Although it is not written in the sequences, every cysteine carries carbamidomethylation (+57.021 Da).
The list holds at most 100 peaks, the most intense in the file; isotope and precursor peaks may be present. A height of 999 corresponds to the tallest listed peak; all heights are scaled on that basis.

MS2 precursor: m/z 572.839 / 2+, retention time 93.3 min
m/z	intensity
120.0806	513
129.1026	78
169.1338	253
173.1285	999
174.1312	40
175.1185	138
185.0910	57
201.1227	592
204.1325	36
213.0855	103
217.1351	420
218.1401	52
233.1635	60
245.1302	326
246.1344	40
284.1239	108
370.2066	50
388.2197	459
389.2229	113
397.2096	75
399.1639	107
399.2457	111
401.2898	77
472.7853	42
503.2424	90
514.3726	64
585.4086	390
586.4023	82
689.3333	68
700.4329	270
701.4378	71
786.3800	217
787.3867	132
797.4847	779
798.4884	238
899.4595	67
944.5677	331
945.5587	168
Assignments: 175.1185 y1+ +R, 401.2898 y3+ +II, 514.3726 y4+ +I, 585.4086 y5+ +A, 700.4329 y6+ +D, 797.4847 y7+ +P, 399.2457 y7++, 944.5677 y8+ +F, 472.7853 y8++, 201.1227 b2+ +TV, 173.1285 a2+, 185.0910 internal-PD-CO, 213.0855 internal-PD, 217.1351 internal-FP-CO, 245.1302 internal-FP, 284.1239 internal-PDA, 397.2096 internal-PDAI, 120.0806 Imm-F, 174.1312 a2+ M+1, 218.1401 internal-FP-CO M+1, 246.1344 internal-FP M+1, 701.4378 y6+ M+1, 798.4884 y7+ M+1
Interpretation: TVFPDAIIIR (99%)
PTMs: none; Elemental formula: C54H89N13O14; Theoretical neutral mass: 1143.6652 Da; Backbone bonds with an ion: 7 of 9; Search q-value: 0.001; Source protein: NADH dehydrogenase [ubiquinone] 1 alpha subcomplex subunit 9, mitochondrial (Ndufa9, Q5BK63); Location: 193-202

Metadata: organism=Rattus norvegicus. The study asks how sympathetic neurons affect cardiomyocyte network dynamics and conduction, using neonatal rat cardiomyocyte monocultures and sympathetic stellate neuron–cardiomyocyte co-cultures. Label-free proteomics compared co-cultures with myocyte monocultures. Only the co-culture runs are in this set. Sample conditions: material: neonatal cardiomyocyte and sympathetic neuron co-culture cells; treatment: co-culture with sympathetic stellate neurons. Enzyme used for proteolysis: trypsin. Analysis was carried out on Q Exactive.